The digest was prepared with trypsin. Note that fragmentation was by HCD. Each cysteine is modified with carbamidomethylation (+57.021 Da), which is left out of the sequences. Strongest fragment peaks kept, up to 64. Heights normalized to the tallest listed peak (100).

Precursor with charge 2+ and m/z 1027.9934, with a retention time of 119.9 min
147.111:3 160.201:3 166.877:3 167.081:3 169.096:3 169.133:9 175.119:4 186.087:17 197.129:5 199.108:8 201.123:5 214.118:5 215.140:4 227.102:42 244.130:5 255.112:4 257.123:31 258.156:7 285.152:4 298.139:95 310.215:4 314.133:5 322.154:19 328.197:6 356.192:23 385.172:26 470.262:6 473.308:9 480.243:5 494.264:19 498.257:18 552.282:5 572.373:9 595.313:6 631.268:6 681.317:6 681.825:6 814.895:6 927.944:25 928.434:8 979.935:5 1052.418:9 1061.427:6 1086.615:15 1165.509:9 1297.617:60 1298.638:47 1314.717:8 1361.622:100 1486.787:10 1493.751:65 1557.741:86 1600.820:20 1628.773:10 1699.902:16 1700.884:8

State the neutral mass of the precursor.
With 1.00728 as the proton mass, (m/z − 1.00728) × 2 = 2053.972 Da.

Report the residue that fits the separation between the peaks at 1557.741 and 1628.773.
The gap is 71.032, which matches alanine (A), residue mass 71.037.

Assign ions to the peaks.
175.12 [y1] | 322.15 [y2] | 1052.42 [y8] | 1165.51 [y9] | 1361.62 [y11] | 681.32 [y11^2] | 1557.74 [y13] | 1628.77 [y14] | 814.90 [y14^2] | 927.94 [y16^2] | 201.12 [b2] | 498.26 [b5] | 595.31 [b6] | 258.16 [y2-CH4SO] | 631.27 [y5-CH4SO] | 1297.62 [y11-CH4SO] | 1493.75 [y13-CH4SO] | 480.24 [b5-H2O] | 1600.82 [b15-H2O] | 470.26 [a5] | 298.14 [int(PEA)] | 314.13 [int(SPE)] | 385.17 [int(SPEA)] | 681.83 [y11^2 13C]

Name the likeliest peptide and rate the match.
ISPEAPVPVLEVEEEDM[+15.9949]R
Certainty: 90%
Other possibilities: none close

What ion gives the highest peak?
The peak at m/z 1361.622 is y11: the last 11 residues (PVLEVEEEDMR), charge 1+.

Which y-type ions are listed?
y1, y2, y8, y9, y11, y13, y14 and y16.